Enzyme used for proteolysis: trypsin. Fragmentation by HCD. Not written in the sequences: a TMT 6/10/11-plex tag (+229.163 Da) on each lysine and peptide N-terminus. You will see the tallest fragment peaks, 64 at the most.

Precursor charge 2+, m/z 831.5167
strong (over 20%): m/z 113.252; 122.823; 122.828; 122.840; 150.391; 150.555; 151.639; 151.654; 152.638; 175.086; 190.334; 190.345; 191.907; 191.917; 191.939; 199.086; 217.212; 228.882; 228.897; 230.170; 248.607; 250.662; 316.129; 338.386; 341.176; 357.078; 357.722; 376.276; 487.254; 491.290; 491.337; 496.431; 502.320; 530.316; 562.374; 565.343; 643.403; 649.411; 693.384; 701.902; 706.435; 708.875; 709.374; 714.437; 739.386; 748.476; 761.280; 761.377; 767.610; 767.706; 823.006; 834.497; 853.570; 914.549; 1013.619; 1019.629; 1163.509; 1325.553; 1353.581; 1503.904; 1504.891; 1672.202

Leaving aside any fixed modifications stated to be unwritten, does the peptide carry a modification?
No modifications to list.

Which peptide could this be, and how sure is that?
SNVIATVVSSVK
Confidence: near certain
Also possible: -

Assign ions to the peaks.
376.276 y1 | 562.374 y3 | 649.411 y4 | 748.476 y5 | 1019.629 y8 | 530.316 b3 | 643.403 b4 | 714.437 b5 | 914.549 b7 | 1013.619 b8 | 502.320 a3 | 823.006 p-NH3²⁺ | 230.170 intact tag

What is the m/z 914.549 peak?
At m/z 914.549: b7, corresponding to the first 7 residues (SNVIATV), charge 1+.

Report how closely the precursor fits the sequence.
+3.6 ppm, based on a calculated m/z of 831.5137.